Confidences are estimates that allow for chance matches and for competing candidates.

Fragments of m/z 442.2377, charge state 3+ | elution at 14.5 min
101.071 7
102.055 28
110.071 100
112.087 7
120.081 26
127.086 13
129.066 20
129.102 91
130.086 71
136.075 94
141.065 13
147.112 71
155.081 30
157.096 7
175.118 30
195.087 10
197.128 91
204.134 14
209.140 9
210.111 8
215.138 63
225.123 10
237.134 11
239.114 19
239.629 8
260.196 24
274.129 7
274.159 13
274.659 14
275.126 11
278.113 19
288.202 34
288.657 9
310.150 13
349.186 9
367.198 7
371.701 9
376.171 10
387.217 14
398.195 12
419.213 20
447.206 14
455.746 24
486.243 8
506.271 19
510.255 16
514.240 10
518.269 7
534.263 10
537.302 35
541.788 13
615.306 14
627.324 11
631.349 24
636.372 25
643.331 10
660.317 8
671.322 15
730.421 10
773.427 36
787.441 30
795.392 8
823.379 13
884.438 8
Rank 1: ELATHHVGGYLK
ID confidence: 0.99
Chemical formula: C60H93N17O17
Monoisotopic mass: 1323.6935 Da
Error: -1.7 ppm
Explained intensity: 60%
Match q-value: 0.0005
Neutral mass: 1323.691 Da
Order taken from the database: E1-L2, G8-Y10
Peak assignments: 147.112 = y1, 260.196 = y2, 537.302 = y5, 636.372 = y6, 773.427 = y7, 387.217 = y7++, 455.746 = y8++, 506.271 = y9++, 541.788 = y10++, 129.102 = y1-H2O, 130.086 = y1-NH3, 225.123 = b2-H2O, 534.263 = b5-H2O, 671.322 = b6-H2O, 884.438 = b9-H2O, 102.055 = a1, 215.138 = a2, 157.096 = internal VG, 209.140 = internal HV-CO, 237.134 = internal HV, 239.114 = internal TH, 275.126 = internal HH, 278.113 = internal GGY, 310.150 = internal ATH, 376.171 = internal THH, 447.206 = internal ATHH, 110.071 = imm H, 136.075 = imm Y

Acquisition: The sample was digested using trypsin. Acquired with HCD fragmentation.